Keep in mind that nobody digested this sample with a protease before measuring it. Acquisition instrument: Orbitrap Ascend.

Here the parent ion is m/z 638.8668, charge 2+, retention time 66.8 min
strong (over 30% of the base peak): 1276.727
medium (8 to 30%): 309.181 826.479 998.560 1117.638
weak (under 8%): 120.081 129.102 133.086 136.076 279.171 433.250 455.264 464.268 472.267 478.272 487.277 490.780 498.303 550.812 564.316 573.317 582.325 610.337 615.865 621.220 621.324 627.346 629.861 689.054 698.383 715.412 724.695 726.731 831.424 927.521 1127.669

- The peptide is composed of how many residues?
  Residues: 11.

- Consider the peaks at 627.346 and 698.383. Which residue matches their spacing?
  Between the peaks lies a gap of 71.037, matching alanine (A), for which the residue mass is 71.037.

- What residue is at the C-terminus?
  Leucine or isoleucine (L/I).

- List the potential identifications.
  #1 RVIEEAKTAFL: 0.99

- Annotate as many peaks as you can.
  Imm-F (120.081) | y2 (279.171) | b8-H2O²⁺ (455.264) | b8²⁺ (464.268) | b9-H2O²⁺ (490.780) | b4 (498.303) | b10-H2O²⁺ (564.316) | b10²⁺ (573.317) | b5 (627.346) | p-H2O²⁺ (629.861) | b6 (698.383) | b7 (826.479) | b8 (927.521) | b9 (998.560) | p (1276.727)

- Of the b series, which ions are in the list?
  b4, b5, b6, b7, b8, b9 and b10.